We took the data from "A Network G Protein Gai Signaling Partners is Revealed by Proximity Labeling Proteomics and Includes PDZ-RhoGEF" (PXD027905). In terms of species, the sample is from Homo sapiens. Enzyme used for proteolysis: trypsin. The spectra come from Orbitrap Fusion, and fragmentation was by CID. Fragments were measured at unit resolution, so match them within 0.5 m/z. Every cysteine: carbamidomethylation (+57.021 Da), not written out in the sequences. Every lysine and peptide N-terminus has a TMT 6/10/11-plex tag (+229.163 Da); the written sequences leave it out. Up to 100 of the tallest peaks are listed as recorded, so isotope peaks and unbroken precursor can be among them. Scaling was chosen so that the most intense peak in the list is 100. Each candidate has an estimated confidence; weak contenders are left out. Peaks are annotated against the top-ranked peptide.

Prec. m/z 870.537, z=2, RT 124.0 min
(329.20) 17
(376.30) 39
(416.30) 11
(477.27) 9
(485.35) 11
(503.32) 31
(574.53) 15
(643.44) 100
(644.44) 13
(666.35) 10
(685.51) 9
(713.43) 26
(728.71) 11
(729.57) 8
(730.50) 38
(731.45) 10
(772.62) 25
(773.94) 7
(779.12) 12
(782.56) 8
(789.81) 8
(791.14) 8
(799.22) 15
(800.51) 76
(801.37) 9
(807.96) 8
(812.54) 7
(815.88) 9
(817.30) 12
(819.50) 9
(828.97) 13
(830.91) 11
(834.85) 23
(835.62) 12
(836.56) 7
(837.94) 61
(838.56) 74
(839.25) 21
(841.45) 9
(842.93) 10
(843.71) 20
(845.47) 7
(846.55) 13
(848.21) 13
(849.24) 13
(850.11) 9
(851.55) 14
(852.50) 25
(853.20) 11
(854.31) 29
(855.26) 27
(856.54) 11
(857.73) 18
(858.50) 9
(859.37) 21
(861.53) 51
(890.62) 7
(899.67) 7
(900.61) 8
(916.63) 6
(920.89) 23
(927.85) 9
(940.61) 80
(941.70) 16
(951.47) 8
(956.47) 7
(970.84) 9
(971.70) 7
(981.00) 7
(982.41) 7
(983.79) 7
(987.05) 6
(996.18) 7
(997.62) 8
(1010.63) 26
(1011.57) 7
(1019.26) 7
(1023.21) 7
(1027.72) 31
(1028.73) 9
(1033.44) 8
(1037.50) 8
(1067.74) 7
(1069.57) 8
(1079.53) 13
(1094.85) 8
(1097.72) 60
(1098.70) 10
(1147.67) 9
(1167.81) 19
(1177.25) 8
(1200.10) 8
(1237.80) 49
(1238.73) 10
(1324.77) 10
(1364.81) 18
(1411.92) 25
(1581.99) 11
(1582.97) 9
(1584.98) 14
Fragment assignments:
376.30	y1+
643.44	y4+
730.50	y5+
843.71	y6+
940.61	y7+
1027.72	y8+
1237.80	y10+
1324.77	y11+
1411.92	y12+
329.20	b1+
416.30	b2+
503.32	b3+
713.43	b5+
800.51	b6+
1010.63	b8+
1097.72	b9+
1364.81	b12+
485.35	b3-H2O+
782.56	b6-H2O+
685.51	a5+
861.53	p-H2O++
644.44	y4+ iso1
731.45	y5+ iso1
801.37	b6+ iso1
941.70	y7+ iso1
1011.57	b8+ iso1
1028.73	y8+ iso1
1098.70	b9+ iso1
1238.73	y10+ iso1
Proposed peptides: {"VSSPLSPLSPGIK": 0.99}
PTMs: only the fixed ones; Formula: C74[13C]8H140N16[15N]2O22; Intensity explained: 47%; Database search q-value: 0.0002; Protein match: CTTNBP2 N-terminal-like protein (CTTNBP2NL, Q9P2B4); Location: 555-567; Species: Homo sapiens; Observed mass: 1739.059 Da; Order taken from the database: P4-L5, P10-I12